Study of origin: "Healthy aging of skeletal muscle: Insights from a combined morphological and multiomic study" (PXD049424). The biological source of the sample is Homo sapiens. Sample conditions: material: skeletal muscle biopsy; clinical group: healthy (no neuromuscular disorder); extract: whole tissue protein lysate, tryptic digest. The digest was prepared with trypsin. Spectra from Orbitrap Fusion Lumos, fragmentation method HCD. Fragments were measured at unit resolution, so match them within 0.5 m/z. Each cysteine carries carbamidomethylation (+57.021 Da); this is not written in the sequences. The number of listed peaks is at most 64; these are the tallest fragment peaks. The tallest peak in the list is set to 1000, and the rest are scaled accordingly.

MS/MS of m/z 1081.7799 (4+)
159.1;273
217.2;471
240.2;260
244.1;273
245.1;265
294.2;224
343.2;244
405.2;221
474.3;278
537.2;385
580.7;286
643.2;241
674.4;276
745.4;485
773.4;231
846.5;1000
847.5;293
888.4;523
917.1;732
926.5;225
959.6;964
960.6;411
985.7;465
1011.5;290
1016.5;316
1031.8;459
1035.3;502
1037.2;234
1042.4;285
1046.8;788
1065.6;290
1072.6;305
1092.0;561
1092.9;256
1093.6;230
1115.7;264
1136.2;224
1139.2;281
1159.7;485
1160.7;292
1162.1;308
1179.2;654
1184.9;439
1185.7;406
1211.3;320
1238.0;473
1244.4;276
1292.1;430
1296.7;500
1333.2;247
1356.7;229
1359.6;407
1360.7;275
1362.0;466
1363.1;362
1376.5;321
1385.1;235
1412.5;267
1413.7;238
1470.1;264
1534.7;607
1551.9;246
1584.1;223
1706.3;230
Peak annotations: 294.2: y2; 537.2: y4; 674.4: y5; 745.4: y6; 846.5: y7; 959.6: y8; 1072.6: y9; 1159.7: y10; 1092.0: y19++; 1184.9: y20++; 1292.1: y22++; 1470.1: y25++; 1534.7: y26++; 1584.1: y27++; 1706.3: y30++; 240.2: b3; 405.2: y3-NH3; 1011.5: b9-H2O; 773.4: a7; 159.1: imm(W); 847.5: y7 isotope; 960.6: y8 isotope; 1160.7: y10 isotope
Top hit: AAPFNNWLDGAVEDLQDVWLVHSVEETQ[Deamidated]SLLTAHDQFK
Probability correct: 0.55
Other candidates: AAPFNNWLDGAVEDLQDVWLVHSVEETQSLLTAHDQFK as its M+1 isotope 0.15; AAPFNNWLDGAVEDLQ[Deamidated]DVWLVHSVEETQSLLTAHDQFK 0.05; none of these 0.25